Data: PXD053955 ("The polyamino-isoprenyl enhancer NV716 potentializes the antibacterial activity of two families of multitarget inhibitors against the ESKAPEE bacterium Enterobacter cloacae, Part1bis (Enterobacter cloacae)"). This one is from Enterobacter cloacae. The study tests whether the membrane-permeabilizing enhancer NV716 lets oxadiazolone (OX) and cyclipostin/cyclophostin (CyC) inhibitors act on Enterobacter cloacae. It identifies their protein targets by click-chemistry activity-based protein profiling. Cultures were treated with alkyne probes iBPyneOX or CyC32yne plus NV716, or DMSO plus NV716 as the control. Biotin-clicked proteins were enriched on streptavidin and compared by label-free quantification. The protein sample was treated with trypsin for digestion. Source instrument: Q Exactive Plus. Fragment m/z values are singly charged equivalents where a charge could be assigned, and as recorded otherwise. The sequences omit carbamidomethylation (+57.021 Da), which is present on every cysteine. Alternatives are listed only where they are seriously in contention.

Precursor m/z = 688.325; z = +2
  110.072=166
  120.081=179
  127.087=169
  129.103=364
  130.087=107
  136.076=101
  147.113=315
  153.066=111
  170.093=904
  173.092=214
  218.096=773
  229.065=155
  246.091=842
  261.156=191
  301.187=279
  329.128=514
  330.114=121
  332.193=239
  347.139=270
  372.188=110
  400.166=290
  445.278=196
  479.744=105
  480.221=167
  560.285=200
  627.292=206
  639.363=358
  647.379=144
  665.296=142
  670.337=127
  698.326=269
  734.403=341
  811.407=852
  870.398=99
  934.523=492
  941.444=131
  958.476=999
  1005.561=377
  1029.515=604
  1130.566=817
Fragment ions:
147.113	y1 +K
261.156	y2 +N
332.193	y3 +A
445.278	y4 +I
639.363	y6 +GH
811.407	y8 +GN(deam)
958.476	y9 +F
479.744	y9 2+
1029.515	y10 +A
1130.566	y11 +T
246.091	b2 +NM
347.139	b3 +T
129.103	y1-H2O
130.087	y1-NH3
941.444	y9-NH3
229.065	b2-NH3
329.128	b3-H2O
330.114	b3-NH3
400.166	b4-H2O
218.096	a2
173.092	internal TA
110.072	H immonium
120.081	F immonium
First choice: NMTAFGN(deam)GHIANK 98%
Chemical formula: C58H90N18O19S | Matched intensity: 68% | Backbone bonds with an ion: 9 of 12 | Organism: Enterobacter cloacae | Residues the ladder does not order: N1-M2, G6-N7, G8-H9